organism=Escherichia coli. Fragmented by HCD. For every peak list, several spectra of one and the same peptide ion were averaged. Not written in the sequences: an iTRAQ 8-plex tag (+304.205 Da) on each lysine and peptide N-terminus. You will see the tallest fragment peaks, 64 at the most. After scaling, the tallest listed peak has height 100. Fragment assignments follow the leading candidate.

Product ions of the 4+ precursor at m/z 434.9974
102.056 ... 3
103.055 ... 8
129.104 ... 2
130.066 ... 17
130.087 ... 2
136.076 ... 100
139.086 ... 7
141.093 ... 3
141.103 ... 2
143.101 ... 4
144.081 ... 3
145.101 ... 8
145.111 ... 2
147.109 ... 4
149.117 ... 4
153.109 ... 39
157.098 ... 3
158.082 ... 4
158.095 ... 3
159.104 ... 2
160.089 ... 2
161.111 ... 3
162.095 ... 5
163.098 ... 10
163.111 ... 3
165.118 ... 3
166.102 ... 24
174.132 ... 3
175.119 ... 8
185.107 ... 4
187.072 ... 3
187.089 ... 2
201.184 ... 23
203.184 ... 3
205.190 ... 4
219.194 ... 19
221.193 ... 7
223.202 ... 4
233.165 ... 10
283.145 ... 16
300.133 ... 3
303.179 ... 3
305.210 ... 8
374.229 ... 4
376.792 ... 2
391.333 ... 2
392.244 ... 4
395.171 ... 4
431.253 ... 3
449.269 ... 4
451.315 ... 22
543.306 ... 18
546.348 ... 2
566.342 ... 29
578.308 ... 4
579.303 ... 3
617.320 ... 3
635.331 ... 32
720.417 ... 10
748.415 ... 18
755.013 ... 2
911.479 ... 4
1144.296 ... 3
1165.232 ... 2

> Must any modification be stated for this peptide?
No, none to report.

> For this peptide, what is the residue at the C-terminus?
The residue is lysine (K).

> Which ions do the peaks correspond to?
451.315 y_1 +K; 566.342 y_2 +D; 392.244 b_1 +S; 449.269 b_2 +G; 578.308 b_3 +E; 635.331 b_4 +G; 748.415 b_5 +L; 911.479 b_6 +Y; 431.253 b_2-H2O; 617.320 b_4-H2O; 720.417 a_5; 187.072 internal GE; 102.056 imm(E); 136.076 imm(Y); 305.210 cleaved tag; 579.303 b_3 iso1

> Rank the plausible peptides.
* SGEGLYFIDK | 99%

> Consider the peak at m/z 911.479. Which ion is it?
The m/z 911.479 peak is b_6, meaning the first 6 residues (SGEGLY), charge 1+.

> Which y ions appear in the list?
y1 and y2.